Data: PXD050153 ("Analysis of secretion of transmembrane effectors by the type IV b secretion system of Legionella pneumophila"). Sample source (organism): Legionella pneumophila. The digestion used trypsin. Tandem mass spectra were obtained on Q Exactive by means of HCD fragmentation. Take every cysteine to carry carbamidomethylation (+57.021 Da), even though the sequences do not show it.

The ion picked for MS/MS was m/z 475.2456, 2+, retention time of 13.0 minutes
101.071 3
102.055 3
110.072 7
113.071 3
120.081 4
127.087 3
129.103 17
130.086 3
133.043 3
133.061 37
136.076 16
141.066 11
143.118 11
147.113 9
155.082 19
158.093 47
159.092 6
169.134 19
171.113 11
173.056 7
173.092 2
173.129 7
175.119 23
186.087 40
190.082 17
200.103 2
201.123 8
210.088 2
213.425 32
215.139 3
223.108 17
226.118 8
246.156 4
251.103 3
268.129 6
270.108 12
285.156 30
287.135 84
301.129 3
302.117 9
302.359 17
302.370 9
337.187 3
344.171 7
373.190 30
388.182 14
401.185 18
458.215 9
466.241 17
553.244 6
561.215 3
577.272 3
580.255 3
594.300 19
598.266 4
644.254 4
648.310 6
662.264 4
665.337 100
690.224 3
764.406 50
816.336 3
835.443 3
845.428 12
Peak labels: y1 +R = 175.119, y4 +GSF = 466.241, y5 +Q = 594.300, y6 +A = 665.337, y7 +V = 764.406, y8 +A = 835.443, b2 +NA = 186.087, b3 +V = 285.156, y5-NH3 = 577.272, y6-NH3 = 648.310, b3-NH3 = 268.129, a2 = 158.093, imm. Q = 101.071, imm. F = 120.081
Putative peptide: NAVAQGSFR
Reliability: 99%
Mods: none; Chemical formula: C40H64N14O13; Precursor mass error: -1.1 ppm; Explained intensity: 39%; Stretches of unproven order: G6-F8